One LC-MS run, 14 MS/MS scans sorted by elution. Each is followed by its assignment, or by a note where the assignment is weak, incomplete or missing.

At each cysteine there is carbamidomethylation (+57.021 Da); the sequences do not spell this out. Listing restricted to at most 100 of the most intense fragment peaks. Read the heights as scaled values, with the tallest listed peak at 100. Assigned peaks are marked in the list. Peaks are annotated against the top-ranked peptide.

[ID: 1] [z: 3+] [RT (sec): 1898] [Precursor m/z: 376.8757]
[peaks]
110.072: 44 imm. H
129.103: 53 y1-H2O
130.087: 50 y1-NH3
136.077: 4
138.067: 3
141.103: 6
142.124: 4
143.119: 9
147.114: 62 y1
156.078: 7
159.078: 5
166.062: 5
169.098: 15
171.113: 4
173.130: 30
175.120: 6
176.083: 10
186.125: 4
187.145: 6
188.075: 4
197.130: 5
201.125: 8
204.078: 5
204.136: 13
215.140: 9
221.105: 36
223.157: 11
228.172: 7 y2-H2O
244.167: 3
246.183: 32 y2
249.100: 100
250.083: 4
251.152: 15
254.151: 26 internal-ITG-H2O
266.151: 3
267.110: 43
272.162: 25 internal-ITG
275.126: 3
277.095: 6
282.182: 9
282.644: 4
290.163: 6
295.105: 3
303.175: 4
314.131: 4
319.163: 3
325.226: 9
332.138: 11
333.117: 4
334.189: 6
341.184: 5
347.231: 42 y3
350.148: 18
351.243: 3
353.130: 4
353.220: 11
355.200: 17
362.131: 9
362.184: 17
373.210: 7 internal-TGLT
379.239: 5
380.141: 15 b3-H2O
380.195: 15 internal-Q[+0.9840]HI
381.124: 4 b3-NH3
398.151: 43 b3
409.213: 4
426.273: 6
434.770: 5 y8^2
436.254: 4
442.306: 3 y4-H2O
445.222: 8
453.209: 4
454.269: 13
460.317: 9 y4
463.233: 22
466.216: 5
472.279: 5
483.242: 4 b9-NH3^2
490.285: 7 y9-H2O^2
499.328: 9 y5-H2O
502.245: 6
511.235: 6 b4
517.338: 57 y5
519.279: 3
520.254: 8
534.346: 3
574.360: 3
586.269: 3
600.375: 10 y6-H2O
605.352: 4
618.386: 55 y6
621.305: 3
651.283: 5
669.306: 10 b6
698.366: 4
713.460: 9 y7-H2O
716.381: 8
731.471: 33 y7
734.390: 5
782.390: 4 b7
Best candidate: MQ[+0.9840]HITGLTVK (secure, 99%)
Calculated mass: 1127.6009 Da
Species: Homo sapiens
Precursor neutral mass: 1127.605 Da

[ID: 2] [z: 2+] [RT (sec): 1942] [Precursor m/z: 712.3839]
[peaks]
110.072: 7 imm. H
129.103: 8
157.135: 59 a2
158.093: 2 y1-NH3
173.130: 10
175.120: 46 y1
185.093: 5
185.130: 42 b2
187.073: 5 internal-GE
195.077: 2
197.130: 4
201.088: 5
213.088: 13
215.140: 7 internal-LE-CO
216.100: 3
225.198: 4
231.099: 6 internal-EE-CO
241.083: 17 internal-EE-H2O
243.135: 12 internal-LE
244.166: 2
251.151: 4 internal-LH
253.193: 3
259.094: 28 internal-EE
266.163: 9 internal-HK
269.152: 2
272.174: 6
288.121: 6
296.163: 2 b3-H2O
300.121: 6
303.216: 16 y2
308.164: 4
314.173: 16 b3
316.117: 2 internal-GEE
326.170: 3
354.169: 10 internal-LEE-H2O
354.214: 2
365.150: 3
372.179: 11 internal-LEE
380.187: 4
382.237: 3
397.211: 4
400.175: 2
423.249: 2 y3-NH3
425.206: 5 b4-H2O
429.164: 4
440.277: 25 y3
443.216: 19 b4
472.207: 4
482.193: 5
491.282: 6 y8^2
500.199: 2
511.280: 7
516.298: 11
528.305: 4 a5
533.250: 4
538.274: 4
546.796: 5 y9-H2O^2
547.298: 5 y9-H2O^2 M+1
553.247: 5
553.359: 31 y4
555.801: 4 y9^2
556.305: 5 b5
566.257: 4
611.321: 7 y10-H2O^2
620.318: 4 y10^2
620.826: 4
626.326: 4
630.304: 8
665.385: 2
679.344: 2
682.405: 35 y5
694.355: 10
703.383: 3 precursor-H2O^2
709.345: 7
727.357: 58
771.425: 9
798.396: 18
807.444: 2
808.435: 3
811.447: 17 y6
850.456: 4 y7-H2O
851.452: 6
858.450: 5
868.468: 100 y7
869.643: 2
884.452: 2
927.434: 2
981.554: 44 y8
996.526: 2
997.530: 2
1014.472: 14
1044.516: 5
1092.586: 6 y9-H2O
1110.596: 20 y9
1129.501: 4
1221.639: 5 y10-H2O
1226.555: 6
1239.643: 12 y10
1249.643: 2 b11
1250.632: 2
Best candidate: ALEELGEELHKR (secure, 99%)
Calculated mass: 1422.7467 Da
Species: Homo sapiens
Precursor neutral mass: 1422.753 Da

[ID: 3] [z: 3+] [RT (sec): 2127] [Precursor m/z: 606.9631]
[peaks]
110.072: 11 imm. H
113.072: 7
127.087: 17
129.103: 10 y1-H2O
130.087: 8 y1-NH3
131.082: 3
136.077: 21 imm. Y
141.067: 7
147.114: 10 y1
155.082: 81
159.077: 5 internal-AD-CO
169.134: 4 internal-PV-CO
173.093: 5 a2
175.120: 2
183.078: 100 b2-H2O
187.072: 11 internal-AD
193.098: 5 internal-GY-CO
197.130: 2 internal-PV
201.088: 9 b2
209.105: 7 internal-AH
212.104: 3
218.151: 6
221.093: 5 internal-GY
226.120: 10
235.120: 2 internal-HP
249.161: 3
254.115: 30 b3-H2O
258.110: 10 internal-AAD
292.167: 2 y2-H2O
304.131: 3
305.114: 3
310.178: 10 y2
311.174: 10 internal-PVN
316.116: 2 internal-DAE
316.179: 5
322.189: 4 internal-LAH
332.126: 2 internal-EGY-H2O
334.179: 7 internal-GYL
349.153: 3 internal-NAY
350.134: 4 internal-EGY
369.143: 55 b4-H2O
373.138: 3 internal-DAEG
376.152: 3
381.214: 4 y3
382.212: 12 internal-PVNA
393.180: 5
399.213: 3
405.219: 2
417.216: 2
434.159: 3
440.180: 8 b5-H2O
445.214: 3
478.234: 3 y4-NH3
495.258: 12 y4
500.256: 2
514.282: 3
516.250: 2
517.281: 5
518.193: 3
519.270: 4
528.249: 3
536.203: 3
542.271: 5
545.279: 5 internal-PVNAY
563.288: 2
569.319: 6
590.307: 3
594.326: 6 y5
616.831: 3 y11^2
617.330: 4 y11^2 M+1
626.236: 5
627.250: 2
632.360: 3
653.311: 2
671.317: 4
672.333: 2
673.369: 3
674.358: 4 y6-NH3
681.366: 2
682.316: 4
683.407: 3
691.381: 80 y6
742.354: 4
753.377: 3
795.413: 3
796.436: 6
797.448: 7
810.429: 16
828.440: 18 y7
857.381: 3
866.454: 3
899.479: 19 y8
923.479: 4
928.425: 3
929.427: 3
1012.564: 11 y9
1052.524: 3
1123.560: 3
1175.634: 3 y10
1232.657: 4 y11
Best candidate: [+42.0106]-SAADAEGYLAHPVNAYK (secure, 99%)
Calculated mass: 1817.8584 Da
Species: Homo sapiens
Precursor neutral mass: 1817.867 Da

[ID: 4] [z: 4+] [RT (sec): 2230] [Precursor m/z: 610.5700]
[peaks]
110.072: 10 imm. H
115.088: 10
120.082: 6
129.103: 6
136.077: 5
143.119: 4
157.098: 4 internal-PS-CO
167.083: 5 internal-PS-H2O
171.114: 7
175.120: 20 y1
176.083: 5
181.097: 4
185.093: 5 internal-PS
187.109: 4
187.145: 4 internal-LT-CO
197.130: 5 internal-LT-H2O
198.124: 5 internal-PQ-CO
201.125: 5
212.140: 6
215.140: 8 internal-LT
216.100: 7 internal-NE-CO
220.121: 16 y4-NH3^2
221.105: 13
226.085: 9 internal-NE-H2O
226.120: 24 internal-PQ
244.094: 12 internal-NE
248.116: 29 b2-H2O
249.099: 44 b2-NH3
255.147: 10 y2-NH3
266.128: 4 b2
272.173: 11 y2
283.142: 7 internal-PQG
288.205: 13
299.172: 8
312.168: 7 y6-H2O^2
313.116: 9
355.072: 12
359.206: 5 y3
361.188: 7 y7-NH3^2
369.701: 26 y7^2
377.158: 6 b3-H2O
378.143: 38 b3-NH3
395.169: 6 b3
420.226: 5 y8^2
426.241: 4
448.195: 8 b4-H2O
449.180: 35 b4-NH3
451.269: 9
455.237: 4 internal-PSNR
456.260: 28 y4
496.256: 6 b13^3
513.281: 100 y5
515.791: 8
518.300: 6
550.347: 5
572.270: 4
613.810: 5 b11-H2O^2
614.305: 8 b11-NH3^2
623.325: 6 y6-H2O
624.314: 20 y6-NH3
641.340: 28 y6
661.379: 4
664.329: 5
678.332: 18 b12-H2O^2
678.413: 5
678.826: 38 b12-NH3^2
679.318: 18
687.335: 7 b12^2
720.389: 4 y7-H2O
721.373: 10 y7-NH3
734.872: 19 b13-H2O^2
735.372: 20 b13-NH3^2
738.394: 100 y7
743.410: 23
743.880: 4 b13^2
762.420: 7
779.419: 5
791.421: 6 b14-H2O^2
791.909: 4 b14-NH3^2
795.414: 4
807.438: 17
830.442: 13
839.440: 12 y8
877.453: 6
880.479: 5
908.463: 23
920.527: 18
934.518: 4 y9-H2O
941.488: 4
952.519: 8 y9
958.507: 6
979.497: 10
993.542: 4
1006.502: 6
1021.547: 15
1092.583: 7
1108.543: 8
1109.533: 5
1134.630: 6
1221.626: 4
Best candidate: QHEAPSNRPLNELLTPQGPSPR picked at isotope +1 (probable, 90%)
Calculated mass: 2437.2462 Da
Species: Homo sapiens
Precursor neutral mass: 2438.251 Da (M+1 peak)

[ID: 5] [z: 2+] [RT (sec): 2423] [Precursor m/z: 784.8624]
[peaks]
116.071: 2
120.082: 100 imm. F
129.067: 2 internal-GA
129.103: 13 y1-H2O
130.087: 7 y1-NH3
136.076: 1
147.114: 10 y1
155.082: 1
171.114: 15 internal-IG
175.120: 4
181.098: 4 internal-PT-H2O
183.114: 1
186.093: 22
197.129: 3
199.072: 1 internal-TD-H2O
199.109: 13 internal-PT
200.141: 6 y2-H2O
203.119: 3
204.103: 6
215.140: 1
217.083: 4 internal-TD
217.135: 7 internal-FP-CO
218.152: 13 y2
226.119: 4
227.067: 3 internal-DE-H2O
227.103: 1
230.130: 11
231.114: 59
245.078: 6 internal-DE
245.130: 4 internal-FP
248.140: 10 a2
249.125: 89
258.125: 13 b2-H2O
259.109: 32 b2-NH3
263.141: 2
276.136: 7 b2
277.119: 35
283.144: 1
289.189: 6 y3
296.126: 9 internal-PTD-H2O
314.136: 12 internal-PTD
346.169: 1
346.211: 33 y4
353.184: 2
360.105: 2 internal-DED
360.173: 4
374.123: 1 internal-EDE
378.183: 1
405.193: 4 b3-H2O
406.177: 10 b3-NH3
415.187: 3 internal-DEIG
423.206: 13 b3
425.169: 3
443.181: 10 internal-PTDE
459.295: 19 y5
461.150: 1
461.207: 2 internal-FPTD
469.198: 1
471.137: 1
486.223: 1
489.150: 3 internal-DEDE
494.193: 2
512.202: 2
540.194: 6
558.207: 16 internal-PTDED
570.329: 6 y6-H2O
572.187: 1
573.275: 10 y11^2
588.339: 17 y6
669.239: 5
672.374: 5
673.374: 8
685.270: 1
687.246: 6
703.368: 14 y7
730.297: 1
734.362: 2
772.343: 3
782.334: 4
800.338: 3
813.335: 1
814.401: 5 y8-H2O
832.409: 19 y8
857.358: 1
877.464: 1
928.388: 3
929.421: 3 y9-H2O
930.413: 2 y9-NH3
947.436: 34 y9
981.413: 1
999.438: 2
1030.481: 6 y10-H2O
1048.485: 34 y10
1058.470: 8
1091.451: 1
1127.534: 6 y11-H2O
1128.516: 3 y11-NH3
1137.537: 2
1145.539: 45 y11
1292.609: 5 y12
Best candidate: QFFPTDEDEIGAAK picked at isotope +1 (probable, 85%); or other (outside chance, 15%)
Calculated mass: 1566.7202 Da
Species: Homo sapiens
Precursor neutral mass: 1567.710 Da (M+1 peak)

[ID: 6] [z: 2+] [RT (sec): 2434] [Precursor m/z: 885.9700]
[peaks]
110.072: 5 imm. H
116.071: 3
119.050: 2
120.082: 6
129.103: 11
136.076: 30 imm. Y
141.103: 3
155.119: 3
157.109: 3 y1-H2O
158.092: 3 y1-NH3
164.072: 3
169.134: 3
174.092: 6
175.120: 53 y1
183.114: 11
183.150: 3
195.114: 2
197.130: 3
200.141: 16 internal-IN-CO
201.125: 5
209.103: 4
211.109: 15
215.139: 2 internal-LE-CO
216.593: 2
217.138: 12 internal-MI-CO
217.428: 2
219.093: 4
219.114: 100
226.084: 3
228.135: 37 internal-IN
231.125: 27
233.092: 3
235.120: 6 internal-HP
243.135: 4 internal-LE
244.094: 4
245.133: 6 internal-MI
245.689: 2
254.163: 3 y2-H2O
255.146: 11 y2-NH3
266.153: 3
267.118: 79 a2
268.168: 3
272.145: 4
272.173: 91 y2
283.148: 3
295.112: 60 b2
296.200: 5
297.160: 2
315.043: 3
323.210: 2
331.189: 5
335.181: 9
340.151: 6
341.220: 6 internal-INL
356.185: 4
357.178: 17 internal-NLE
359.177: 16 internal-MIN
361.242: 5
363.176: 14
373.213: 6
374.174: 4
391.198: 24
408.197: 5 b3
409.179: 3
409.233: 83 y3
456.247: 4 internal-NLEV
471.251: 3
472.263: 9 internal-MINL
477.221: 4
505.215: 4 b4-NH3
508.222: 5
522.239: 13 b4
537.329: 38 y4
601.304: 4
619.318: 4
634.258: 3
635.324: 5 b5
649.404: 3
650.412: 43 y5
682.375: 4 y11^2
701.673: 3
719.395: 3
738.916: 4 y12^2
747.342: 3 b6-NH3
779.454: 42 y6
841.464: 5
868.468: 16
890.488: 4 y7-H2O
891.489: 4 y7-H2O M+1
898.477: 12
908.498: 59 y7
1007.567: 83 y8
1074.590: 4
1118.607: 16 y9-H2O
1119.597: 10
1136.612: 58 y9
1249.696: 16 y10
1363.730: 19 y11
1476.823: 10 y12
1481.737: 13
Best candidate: YMINLEVEELKHPR (secure, 99%)
Calculated mass: 1769.9134 Da
Species: Homo sapiens
Precursor neutral mass: 1769.925 Da

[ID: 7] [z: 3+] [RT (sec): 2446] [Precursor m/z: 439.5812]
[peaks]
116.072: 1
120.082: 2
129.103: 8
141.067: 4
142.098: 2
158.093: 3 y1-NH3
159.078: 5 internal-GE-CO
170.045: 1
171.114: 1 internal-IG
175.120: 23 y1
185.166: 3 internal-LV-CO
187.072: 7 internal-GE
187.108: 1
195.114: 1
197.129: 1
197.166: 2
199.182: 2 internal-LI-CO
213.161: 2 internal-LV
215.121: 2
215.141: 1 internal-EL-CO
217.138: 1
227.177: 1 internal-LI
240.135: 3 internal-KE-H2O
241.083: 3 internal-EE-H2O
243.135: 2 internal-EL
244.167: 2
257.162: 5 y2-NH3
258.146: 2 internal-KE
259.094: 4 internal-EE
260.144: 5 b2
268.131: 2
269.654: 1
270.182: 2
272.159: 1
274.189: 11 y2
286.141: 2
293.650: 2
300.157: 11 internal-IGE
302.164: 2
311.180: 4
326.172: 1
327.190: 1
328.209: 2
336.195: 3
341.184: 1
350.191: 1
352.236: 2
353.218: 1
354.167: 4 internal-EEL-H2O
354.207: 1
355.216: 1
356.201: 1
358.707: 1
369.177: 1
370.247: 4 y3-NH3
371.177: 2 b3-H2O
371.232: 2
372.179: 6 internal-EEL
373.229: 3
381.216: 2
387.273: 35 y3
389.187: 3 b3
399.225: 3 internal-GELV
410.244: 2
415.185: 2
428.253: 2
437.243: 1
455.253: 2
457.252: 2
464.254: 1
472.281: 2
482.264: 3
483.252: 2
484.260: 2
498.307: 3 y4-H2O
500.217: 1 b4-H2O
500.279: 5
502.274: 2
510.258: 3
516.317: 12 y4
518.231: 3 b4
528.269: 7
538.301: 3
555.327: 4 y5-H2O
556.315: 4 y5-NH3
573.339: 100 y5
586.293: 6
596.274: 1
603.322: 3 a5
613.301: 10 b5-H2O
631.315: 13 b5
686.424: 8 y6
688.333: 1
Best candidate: MKEELIGELVR (secure, 99%)
Calculated mass: 1315.7170 Da
Species: Homo sapiens
Precursor neutral mass: 1315.722 Da

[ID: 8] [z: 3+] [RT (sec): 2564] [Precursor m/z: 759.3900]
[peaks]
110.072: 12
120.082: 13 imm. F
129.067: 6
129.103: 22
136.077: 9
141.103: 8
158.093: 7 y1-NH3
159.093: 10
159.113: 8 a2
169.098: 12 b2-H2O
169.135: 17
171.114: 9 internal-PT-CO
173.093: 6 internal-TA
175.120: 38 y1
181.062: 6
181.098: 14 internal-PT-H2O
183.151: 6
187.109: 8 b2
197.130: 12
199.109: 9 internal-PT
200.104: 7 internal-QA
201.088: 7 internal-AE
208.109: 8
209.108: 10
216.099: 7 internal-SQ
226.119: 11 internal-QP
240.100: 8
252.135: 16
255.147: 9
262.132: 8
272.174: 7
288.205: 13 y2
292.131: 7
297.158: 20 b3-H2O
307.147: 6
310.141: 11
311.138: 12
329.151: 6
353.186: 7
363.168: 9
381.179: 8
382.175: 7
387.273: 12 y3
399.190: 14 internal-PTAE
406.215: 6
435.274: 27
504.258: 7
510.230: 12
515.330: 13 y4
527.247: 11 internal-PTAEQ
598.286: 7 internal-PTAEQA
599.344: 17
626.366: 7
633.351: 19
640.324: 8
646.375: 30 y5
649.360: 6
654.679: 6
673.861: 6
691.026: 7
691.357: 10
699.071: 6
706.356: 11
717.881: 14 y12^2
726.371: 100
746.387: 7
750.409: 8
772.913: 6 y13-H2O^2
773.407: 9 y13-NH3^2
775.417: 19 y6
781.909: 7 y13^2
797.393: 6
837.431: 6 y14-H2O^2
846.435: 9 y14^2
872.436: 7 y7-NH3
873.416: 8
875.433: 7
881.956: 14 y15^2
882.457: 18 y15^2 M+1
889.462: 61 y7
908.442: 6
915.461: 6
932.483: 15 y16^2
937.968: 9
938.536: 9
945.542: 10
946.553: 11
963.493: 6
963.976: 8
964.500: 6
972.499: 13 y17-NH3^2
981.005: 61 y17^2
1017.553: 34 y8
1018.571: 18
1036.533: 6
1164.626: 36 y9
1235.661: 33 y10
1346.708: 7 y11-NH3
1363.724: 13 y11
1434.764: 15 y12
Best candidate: VSQPTAEQAQAFKNEMQVLR picked at isotope +1 (probable, 90%)
Calculated mass: 2274.1427 Da
Species: Homo sapiens
Precursor neutral mass: 2275.148 Da (M+1 peak)

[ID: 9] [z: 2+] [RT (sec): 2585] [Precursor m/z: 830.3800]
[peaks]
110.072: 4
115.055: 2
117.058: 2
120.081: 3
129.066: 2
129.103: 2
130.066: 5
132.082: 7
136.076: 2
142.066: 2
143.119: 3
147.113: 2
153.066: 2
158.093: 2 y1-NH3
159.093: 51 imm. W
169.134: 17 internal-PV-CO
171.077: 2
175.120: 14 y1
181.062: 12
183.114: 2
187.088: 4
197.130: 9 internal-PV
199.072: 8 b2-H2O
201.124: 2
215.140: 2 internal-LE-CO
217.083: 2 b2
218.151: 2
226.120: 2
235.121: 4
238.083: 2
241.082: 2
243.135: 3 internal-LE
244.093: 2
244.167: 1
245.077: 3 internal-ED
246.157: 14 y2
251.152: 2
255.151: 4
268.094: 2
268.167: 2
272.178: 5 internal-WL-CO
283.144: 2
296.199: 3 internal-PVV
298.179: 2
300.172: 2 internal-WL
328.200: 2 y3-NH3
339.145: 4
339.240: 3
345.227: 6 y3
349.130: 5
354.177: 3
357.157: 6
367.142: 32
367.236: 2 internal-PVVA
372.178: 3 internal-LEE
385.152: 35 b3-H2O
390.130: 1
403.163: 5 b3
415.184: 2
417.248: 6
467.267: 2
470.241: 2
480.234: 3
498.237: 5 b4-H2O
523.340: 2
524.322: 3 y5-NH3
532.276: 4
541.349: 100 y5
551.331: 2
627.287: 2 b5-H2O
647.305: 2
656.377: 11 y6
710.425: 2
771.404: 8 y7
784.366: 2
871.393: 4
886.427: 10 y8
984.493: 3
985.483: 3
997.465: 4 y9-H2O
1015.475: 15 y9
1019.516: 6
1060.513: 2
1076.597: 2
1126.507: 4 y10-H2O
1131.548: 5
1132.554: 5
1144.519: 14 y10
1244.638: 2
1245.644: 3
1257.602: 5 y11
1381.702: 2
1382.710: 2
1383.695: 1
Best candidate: [+42.0106]-SSWLEEDDDPVVAR (secure, 99%)
Calculated mass: 1658.7424 Da
Species: Homo sapiens
Precursor neutral mass: 1658.745 Da

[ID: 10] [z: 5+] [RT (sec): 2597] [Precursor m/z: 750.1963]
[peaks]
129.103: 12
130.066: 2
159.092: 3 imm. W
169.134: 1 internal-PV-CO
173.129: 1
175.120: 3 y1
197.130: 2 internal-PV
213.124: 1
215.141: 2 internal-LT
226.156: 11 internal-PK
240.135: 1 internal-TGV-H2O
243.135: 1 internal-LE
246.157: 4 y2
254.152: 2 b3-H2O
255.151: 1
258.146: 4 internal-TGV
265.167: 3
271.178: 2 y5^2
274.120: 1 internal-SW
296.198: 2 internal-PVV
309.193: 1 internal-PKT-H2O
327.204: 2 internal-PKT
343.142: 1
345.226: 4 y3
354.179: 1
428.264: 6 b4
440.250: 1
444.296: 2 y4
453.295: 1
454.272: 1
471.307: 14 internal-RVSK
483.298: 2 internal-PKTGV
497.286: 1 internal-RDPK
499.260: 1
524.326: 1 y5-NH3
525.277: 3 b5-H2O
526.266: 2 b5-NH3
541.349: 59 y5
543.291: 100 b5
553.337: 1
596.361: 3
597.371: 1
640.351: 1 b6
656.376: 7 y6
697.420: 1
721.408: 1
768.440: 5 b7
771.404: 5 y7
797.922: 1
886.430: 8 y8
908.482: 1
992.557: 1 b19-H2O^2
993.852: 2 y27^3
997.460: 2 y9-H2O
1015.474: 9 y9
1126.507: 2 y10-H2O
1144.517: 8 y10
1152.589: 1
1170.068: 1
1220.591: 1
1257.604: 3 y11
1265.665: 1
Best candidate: ATVRDPKTGVLTVASYRVSKSSWLEEDDDPVVAR (probable, 90%)
Calculated mass: 3745.9275 Da
Species: Homo sapiens
Precursor neutral mass: 3745.945 Da

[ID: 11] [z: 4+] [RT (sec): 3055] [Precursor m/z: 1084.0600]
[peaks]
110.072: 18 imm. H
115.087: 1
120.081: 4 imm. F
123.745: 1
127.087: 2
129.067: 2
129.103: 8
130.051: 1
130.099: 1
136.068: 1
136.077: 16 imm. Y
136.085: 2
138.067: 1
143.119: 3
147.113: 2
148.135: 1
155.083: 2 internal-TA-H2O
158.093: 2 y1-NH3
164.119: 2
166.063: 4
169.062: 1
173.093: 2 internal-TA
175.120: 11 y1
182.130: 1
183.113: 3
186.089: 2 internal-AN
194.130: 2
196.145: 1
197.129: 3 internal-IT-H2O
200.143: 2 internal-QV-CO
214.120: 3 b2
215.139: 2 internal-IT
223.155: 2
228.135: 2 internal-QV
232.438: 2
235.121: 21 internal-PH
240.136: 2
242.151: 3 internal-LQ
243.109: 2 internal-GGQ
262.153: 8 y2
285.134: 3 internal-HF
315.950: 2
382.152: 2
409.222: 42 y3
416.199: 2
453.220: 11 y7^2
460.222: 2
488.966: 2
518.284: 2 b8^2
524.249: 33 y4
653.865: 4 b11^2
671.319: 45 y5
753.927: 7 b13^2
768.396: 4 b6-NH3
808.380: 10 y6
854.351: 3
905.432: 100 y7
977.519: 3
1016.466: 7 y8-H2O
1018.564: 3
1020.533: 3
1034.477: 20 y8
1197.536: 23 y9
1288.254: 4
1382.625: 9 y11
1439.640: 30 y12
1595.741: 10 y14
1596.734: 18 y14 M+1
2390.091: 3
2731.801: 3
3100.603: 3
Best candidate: VNRRMQHITGLTVKTAELLQVANYGVGGQYEPHFDFSR picked at isotope +1 (outside chance, 35%); or VNRRMQHITGLTVKTAELLQVAN[+0.9840]YGVGGQYEPHFDFSR (outside chance, 30%); or VNRRMQHITGLTVKTAELLQ[+0.9840]VANYGVGGQYEPHFDFSR (outside chance, 20%)
Species: Homo sapiens
Precursor neutral mass: 4332.211 Da (M+1 peak)

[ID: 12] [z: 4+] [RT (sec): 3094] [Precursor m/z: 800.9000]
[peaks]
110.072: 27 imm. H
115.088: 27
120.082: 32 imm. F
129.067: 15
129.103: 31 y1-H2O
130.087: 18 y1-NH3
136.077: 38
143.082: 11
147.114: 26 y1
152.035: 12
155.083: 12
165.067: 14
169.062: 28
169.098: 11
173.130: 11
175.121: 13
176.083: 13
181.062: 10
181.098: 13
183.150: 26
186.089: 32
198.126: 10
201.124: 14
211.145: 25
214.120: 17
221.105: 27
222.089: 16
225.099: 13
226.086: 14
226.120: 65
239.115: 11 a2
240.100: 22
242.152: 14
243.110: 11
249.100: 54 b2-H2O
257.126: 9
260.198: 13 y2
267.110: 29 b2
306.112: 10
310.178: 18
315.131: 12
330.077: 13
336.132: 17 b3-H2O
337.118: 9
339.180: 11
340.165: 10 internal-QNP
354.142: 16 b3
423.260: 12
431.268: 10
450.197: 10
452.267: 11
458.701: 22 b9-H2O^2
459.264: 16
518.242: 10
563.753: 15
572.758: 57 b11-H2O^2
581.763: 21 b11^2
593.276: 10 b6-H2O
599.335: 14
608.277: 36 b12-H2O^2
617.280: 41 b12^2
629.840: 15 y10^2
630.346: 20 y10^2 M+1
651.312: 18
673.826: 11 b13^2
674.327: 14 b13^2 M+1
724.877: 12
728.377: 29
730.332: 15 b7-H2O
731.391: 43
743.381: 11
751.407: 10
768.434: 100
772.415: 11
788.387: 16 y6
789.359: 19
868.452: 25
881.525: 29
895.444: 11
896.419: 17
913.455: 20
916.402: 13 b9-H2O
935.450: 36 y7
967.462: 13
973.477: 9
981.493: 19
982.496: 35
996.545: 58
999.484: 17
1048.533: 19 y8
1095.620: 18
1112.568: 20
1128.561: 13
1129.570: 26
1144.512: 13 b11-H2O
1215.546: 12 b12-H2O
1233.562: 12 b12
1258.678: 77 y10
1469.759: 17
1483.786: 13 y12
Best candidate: EHSSLGHADLDALQQNPQPLIFHMEMLK picked at isotope +1 (favoured, 75%); or EHSSLGHADLDALQQN[+0.9840]PQPLIFHMEMLK (outside chance, 10%); or other (outside chance, 15%)
The 1 Da shift has two readings: isotope or deamidation.
Precursor neutral mass: 3199.571 Da (M+1 peak)

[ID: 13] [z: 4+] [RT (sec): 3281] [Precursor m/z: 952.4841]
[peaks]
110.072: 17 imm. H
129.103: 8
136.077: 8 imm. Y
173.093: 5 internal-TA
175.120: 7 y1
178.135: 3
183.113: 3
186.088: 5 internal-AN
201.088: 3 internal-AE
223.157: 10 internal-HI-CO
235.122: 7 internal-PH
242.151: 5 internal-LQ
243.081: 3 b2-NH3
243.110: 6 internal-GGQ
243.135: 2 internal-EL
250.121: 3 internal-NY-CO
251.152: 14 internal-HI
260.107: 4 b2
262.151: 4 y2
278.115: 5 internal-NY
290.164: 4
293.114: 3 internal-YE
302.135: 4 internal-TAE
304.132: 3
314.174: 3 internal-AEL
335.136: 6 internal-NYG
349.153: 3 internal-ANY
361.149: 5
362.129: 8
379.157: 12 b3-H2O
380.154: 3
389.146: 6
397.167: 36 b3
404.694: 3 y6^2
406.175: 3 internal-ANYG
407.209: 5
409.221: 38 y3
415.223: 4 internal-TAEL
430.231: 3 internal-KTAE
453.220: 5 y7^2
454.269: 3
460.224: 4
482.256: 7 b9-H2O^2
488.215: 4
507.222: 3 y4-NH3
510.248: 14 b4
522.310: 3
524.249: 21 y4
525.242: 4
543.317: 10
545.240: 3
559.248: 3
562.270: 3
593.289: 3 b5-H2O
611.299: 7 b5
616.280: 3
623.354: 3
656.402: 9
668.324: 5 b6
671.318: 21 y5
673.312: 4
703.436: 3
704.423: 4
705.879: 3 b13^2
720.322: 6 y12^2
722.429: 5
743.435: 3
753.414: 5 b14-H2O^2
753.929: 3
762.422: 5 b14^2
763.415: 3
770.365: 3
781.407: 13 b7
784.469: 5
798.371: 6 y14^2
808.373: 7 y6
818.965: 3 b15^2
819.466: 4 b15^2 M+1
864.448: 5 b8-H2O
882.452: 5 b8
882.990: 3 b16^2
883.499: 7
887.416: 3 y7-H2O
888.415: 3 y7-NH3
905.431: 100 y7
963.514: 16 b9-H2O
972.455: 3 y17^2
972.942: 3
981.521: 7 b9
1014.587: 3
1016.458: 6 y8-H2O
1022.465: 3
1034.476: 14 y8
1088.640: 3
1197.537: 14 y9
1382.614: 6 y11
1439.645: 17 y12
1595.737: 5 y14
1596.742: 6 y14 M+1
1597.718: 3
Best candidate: MQHITGLTVKTAELLQVANYGVGGQYEPHFDFSR (secure, 99%)
Calculated mass: 3805.8886 Da
Species: Homo sapiens
Precursor neutral mass: 3805.907 Da

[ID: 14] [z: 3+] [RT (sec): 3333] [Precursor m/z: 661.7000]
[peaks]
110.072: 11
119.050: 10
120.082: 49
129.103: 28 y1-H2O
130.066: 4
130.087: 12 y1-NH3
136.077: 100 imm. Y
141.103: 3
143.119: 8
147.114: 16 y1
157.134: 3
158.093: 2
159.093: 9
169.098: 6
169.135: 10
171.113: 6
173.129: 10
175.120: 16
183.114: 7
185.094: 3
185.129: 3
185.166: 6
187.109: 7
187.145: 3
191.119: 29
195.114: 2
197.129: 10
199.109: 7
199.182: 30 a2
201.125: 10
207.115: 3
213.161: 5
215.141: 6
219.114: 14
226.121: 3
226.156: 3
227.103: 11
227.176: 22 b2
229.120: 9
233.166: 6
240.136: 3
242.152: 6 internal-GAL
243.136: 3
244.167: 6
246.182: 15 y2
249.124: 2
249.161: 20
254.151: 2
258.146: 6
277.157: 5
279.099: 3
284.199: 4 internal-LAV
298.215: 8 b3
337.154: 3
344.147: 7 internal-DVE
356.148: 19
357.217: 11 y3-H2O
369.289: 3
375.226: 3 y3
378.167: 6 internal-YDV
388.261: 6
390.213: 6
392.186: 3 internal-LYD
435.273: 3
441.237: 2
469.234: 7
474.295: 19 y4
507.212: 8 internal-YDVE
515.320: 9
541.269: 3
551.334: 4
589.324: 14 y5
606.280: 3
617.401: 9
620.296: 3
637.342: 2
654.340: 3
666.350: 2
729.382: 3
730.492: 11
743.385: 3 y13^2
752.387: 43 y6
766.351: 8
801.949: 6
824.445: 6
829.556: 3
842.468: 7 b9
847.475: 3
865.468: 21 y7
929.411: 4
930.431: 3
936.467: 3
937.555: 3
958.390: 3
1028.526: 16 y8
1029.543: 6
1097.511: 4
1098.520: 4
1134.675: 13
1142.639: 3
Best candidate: LLAVTDTGALYLYDVEVK (secure, 99%)
Calculated mass: 1982.0612 Da
Species: Homo sapiens
Precursor neutral mass: 1982.078 Da

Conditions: The sample is from Homo sapiens. Proteins were cut into peptides with trypsin. Fragmentation method: HCD.